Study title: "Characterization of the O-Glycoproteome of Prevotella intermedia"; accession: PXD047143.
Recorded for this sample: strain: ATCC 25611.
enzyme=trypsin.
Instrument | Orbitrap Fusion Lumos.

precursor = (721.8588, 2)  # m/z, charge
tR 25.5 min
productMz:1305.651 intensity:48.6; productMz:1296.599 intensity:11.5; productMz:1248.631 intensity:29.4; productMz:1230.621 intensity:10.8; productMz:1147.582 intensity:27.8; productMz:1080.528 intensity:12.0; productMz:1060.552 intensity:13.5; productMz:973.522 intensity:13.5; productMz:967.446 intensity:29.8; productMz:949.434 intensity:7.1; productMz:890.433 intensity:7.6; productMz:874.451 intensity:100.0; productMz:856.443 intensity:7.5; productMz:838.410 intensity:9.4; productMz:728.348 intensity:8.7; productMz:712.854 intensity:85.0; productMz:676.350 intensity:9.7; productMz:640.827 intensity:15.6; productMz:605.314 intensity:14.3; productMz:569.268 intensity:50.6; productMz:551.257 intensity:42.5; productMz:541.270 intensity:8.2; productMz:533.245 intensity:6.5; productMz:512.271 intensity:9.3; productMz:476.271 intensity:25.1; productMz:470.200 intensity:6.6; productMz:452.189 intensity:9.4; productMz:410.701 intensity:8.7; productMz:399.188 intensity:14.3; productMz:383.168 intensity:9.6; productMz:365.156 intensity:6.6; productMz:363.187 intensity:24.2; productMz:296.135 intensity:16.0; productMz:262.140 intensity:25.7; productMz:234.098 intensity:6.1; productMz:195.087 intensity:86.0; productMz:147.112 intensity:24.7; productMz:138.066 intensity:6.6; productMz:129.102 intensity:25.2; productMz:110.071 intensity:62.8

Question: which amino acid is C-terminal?
The residue is lysine (K).

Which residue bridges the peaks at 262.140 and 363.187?
Difference 101.047, in line with threonine (T) (residue mass 101.048).

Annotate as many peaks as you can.
H immonium at 110.071 | y1-H2O at 129.102 | y1 at 147.112 | b2 at 195.087 | y2 at 262.140 | b3 at 296.135 | y3 at 363.187 | b4-H2O at 365.156 | b4 at 383.168 | internal PTAE at 399.188 | b9-H2O++ at 410.701 | b5-H2O at 452.189 | b5 at 470.200 | y4 at 476.271 | internal PTAEL at 512.271 | a6 at 541.270 | b6-H2O at 551.257 | b6 at 569.268 | y5 at 605.314 | y6 at 676.350 | p-H2O++ at 712.854 | b9 at 838.410 | y8-H2O at 856.443 | y8 at 874.451 | b10-H2O at 949.434 | b10 at 967.446 | y9 at 973.522 | y10 at 1060.552 | b11 at 1080.528 | y11 at 1147.582 | y12-H2O at 1230.621 | y12 at 1248.631 | b13 at 1296.599 | y13 at 1305.651

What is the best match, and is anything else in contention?
#1 HGTSSVPTAELTDK - 99%

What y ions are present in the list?
y1, y2, y3, y4, y5, y6, y8, y9, y10, y11, y12 and y13.

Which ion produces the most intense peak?
m/z 874.451 corresponds to y8, i.e. the last 8 residues (PTAELTDK), charge 1+.

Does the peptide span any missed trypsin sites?
None present.